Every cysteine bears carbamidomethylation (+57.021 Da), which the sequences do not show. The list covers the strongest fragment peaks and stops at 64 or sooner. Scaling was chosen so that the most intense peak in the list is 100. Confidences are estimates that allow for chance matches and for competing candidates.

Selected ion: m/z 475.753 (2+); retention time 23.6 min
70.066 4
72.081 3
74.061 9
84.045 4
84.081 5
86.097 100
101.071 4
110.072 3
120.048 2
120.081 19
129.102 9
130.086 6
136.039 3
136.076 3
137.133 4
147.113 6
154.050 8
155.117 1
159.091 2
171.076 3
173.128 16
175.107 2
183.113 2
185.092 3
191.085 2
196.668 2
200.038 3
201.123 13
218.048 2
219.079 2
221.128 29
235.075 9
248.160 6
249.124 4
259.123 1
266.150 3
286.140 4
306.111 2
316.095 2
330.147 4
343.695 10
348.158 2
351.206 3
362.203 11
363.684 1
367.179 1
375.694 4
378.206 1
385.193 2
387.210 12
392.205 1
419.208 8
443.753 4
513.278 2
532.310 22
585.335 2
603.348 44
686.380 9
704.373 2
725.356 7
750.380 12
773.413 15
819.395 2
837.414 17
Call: ISM(+15.99)AGLNTK (secure, 99%)
Molecular formula: C39H71N11O14S
Bond coverage: 7 of 8
Protein match: Aspartate aminotransferase (SMACR_01203, A0A8S8ZXZ0)
Location: 456-464
Residues the ladder does not order: G5-L6
Ion assignments: 74.061 = immonium T, 84.081 = immonium K-NH3, 86.097 = immonium L/I, 129.102 = y1-H2O, 130.086 = y1-NH3, 147.113 = y1, 173.128 = a2, 183.113 = b2-H2O, 191.085 = internal-M(+15.99)A-CO, 201.123 = b2, 219.079 = internal-M(+15.99)A, 235.075 = internal-SM(+15.99), 248.160 = y2, 306.111 = internal-SM(+15.99)A, 330.147 = b3-H2O, 343.695 = y7-CH4SO^2, 348.158 = b3, 362.203 = y3, 367.179 = y7-NH3^2, 375.694 = y7^2, 387.210 = y8-CH4SO^2, 419.208 = y8^2, 443.753 = precursor-CH4SO^2, 532.310 = y5, 585.335 = y6-H2O, 603.348 = y6, 686.380 = y7-CH4SO, 750.380 = y7, 773.413 = y8-CH4SO, 819.395 = y8-H2O, 837.414 = y8

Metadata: Sample: Sordaria macrospora. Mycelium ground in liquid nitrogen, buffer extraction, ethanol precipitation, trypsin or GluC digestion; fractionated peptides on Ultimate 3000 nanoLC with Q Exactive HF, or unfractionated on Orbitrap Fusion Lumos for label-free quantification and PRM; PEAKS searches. Sample details: strain: R19027 (wild type); genotype: wild type; genome: PRJNA391581; material: mycelium; time: 7 days; medium: BMM liquid medium; method: trypsin digestion, pH 8. Digestion protease: trypsin.